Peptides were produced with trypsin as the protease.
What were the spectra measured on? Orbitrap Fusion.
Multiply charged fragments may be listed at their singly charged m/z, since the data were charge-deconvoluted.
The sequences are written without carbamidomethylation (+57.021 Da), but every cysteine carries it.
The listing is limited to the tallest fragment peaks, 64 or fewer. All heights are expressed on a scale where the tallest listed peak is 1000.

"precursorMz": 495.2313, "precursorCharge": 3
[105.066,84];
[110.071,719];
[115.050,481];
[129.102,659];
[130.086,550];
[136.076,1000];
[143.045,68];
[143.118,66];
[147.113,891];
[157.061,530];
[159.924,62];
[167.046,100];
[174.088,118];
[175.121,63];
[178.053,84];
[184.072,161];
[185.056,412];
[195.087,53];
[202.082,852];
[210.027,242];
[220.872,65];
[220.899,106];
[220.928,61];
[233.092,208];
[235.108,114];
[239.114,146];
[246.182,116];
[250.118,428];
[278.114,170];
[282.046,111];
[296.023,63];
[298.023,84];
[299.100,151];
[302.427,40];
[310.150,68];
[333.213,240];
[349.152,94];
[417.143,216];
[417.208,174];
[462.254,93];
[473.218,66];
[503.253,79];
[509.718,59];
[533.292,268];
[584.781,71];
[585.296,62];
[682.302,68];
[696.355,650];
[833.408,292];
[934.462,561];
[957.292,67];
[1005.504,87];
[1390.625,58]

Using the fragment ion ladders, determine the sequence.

The precursor at m/z 495.2313 with charge 3+ has a neutral mass of 1482.672 Da.

y fragments, read from the C-terminus, starting with one water and one proton (19.018):
y1 147.113: +128.095 = K
y2 246.182: +99.069 = V
y3 333.213: +87.031 = S
y4 462.254: +129.041 = E
y5 533.292: +71.038 = A
y6 696.355: +163.063 = Y
y7 833.408: +137.053 = H
y8 934.462: +101.054 = T
y9 1005.504: +71.042 = A
Going from the last y ion to the whole peptide (MH+): 478.18 = residues left unassigned

That gives [gap 478.18]ATHYAESVK; these steps do not settle the rest.

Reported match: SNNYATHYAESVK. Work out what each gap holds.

478.18: SNNY, 478.181 by calculation
Whole peptide: calculated 1482.674 Da, measured 1482.672.

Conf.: high, 99%
Identified fragments:
147.113,y1
246.182,y2
333.213,y3
462.254,y4
533.292,y5
696.355,y6
833.408,y7
417.208,y7^2
934.462,y8
1005.504,y9
503.253,y9^2
584.781,y10^2
202.082,b2
129.102,y1-H2O
130.086,y1-NH3
184.072,b2-H2O
185.056,b2-NH3
299.100,b3-NH3
174.088,a2
235.108,int. YA
239.114,int. TH
250.118,int. NY-CO
278.114,int. NY
310.150,int. ATH
349.152,int. NYA
110.071,immonium H
136.076,immonium Y